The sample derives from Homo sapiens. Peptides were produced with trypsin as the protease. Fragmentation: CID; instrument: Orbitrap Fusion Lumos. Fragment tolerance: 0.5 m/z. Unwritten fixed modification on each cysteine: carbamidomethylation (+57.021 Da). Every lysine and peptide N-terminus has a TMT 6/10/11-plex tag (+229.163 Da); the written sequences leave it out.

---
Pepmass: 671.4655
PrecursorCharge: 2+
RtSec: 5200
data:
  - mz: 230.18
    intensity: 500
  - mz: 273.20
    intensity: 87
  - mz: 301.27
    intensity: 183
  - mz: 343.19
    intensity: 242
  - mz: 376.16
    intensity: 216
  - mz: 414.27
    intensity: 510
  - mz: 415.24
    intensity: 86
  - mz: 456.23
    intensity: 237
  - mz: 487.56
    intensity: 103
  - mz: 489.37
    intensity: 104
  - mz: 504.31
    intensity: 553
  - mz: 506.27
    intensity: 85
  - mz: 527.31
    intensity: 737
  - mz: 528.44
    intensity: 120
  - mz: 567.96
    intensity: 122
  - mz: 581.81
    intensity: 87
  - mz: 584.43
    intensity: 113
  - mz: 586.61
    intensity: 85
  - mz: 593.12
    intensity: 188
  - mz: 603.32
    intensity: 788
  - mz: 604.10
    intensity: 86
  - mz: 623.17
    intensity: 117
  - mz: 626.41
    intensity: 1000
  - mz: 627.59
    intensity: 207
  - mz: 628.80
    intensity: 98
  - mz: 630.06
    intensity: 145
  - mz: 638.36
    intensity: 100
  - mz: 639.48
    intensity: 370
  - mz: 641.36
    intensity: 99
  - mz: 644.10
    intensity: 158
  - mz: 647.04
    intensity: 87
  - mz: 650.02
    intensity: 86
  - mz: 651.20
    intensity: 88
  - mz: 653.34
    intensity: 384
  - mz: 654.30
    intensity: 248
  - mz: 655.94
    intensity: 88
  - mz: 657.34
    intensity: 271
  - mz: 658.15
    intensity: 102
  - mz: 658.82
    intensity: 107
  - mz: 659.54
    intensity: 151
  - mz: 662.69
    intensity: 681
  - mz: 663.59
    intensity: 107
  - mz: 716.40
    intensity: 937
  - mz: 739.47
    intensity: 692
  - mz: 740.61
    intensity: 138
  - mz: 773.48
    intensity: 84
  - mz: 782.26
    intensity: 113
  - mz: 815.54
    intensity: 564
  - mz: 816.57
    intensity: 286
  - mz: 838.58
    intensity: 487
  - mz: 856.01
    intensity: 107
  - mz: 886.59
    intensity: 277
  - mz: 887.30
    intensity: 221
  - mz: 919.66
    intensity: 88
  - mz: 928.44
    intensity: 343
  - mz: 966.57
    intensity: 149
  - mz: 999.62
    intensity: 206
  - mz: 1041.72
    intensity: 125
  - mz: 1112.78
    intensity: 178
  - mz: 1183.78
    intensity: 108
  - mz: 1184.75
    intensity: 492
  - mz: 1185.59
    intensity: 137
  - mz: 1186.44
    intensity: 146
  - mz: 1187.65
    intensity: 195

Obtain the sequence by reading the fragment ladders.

For precursor m/z 671.4655 and charge 2+: neutral mass 1340.916 Da.

y series read C-terminus first; origin at water plus a proton (19.018):
y1 376.16: +357.14 = K(+229.16)
y2 504.31: +128.15 = Q
y3 603.32: +99.01 = V
y4 716.40: +113.08 = L/I
y5 815.54: +99.14 = V
y6 928.44: +112.90 = L/I
y7 1041.72: +113.28 = L/I
Delta mass, final y ion to intact peptide (MH+): 300.20 = A with the terminal +229.16

We read the b series from the N-terminus, starting from a proton (1.007):
b1 301.27: +300.26 = A with the terminal +229.16
b2 414.27: +113.00 = L/I
b3 527.31: +113.04 = L/I
b4 626.41: +99.10 = V
b5 739.47: +113.06 = L/I
b6 838.58: +99.11 = V
b7 966.57: +127.99 = Q
Going from the last b ion to the whole peptide (MH+ minus water): 357.34 = K(+229.16)

Match: ALLVLVQK, calculated mass 1340.916 Da. The ladders do not distinguish L from I.

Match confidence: very high, 99%
Fragment assignments: 273.20 (a1); 301.27 (b1); 376.16 (y1); 414.27 (b2); 415.24 (b2 iso1); 504.31 (y2); 527.31 (b3); 528.44 (b3 iso1); 603.32 (y3); 626.41 (b4); 627.59 (b4 iso1); 662.69 (precursor-H2O++); 716.40 (y4); 739.47 (b5); 740.61 (b5 iso1); 815.54 (y5); 816.57 (y5 iso1); 838.58 (b6); 928.44 (y6); 966.57 (b7); 1041.72 (y7)